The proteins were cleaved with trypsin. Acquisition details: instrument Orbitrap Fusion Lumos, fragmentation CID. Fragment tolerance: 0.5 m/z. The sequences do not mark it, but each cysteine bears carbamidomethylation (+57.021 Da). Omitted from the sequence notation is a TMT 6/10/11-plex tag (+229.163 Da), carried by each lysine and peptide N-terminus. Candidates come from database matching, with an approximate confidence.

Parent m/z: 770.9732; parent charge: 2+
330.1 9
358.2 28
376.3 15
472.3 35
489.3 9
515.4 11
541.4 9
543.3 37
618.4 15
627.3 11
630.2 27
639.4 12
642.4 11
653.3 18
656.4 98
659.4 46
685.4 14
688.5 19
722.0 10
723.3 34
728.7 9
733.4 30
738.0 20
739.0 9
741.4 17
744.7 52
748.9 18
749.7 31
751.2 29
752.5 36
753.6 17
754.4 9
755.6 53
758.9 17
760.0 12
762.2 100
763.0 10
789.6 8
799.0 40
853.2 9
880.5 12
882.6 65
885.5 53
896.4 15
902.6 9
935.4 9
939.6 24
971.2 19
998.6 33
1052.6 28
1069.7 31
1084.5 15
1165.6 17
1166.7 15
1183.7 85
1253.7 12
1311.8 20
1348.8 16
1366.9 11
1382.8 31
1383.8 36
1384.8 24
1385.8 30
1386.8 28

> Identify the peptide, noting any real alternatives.
QNALLLGLNSIR [confident]

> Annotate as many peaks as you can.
{"a1 or y6^2": 330.1, "b1 or y3-17": 358.2, "b2": 472.3, "y4": 489.3, "a3": 515.4, "b3": 543.3, "b4-17": 639.4, "b4": 656.4, "y6": 659.4, "b5-17": 752.5, "b5-17 iso1": 753.6, "precursor-18^2": 762.2, "b6": 882.6, "y8": 885.5, "b7": 939.6, "y9": 998.6, "b8": 1052.6, "y10": 1069.7, "y11": 1183.7, "b10": 1253.7, "b11-18": 1348.8, "b11": 1366.9}

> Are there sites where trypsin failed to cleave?
It has none.

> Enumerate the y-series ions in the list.
y4, y6, y8, y9, y10 and y11.